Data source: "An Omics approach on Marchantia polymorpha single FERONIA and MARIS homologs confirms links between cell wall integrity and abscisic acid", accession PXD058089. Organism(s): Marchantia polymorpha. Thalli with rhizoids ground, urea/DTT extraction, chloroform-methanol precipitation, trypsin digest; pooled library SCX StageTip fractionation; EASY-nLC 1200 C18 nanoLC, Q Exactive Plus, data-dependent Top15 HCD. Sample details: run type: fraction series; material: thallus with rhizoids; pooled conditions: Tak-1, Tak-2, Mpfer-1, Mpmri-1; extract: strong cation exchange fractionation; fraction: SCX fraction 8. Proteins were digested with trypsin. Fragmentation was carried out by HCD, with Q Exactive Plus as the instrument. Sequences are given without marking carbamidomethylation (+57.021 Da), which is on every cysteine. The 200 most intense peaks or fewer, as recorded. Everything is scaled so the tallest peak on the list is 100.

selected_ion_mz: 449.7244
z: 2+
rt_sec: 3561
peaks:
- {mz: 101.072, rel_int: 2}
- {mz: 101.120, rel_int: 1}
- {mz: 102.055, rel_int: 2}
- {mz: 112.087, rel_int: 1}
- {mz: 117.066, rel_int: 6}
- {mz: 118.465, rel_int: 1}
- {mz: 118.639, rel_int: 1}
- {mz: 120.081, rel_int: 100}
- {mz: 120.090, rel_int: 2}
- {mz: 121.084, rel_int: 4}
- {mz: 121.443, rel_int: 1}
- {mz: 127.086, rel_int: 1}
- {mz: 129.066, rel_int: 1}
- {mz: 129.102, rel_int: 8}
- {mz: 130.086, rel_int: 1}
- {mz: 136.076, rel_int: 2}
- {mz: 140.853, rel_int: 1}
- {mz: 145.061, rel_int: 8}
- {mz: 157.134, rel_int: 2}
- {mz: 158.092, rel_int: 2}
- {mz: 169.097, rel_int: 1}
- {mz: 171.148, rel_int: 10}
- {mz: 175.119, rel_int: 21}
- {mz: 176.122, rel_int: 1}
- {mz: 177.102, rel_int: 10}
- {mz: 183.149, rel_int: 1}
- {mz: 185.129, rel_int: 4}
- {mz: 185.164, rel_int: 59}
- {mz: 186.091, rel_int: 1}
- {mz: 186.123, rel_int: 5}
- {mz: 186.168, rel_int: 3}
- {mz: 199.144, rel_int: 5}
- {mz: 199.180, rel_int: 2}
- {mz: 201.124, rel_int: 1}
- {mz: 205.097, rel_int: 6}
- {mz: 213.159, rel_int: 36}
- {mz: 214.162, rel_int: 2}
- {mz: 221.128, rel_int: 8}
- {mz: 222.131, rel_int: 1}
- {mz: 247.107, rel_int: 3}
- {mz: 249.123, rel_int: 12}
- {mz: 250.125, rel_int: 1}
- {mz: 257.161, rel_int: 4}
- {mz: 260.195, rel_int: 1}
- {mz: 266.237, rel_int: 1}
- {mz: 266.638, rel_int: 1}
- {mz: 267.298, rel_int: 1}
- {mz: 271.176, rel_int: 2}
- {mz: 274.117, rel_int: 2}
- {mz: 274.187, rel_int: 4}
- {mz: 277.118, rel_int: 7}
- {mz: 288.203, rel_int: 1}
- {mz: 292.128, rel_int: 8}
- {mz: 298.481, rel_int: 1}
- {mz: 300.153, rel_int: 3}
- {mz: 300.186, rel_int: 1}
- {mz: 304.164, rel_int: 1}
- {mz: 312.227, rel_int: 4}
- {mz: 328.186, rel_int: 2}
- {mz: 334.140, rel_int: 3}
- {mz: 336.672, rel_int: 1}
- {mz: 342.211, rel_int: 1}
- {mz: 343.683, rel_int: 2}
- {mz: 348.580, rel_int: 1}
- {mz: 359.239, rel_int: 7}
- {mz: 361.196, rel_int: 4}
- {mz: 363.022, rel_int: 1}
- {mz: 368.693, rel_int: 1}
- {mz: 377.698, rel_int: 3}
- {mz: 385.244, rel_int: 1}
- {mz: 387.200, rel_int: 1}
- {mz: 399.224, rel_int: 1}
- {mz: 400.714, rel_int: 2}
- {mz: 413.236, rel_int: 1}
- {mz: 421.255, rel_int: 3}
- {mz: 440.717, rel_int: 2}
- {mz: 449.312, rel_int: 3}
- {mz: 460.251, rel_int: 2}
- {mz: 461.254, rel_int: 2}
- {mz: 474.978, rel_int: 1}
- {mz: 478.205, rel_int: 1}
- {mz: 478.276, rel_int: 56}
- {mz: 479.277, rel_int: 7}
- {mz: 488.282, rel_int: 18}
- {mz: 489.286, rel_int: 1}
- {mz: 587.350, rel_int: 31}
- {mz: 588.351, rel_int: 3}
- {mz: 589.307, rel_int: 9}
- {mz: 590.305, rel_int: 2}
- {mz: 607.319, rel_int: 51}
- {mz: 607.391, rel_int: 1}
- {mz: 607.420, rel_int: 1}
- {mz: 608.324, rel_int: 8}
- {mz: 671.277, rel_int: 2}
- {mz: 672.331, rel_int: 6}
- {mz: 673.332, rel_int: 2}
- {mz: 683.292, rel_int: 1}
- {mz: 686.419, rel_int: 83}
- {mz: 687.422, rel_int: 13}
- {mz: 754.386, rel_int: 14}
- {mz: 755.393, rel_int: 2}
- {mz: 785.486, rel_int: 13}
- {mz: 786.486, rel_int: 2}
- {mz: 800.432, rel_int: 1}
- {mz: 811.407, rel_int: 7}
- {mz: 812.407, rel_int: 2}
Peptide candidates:
* SGFEGFVR | 99%
Chemical formula: C41H59N11O12
Share of listed intensity explained: 48%
Organism: Marchantia polymorpha
Precursor neutral mass: 897.434 Da
Residues the ladder does not order: none
Fragment matches: 120.08 (imm F); 478.28 (y4); 607.32 (y5); 175.12 (y1); 754.39 (y6); 249.12 (int(FE-CO)); 177.10 (int(GF-CO)); 589.31 (y5-H2O); 292.13 (b3); 145.06 (b2); 608.32 (y5 isotope); 277.12 (int(FE)); 811.41 (y7); 479.28 (y4 isotope); 117.07 (a2); 205.10 (int(GF)); 121.08 (imm F isotope); 257.16 (y2-NH3); 274.19 (y2); 421.26 (y3); 334.14 (int(GFE)); 377.70 (y6²⁺); 755.39 (y6 isotope); 158.09 (y1-NH3); 812.41 (y7 isotope); 274.12 (b3-H2O); 440.72 (precursor-H2O²⁺); 102.06 (imm E); 304.16 (y5²⁺); 368.69 (y6-H2O²⁺); 250.13 (int(FE-CO) isotope); 112.09 (imm R-NH3); 176.12 (y1 isotope)
Probable co-eluting peptide: IVVVEAIR, 2+, precursor 449.79. Ions: 213.16 (b2); 288.20 (y2); 312.23 (b3); 359.24 (y3); 488.28 (y4); 587.35 (y5); 686.42 (y6); 785.49 (y7)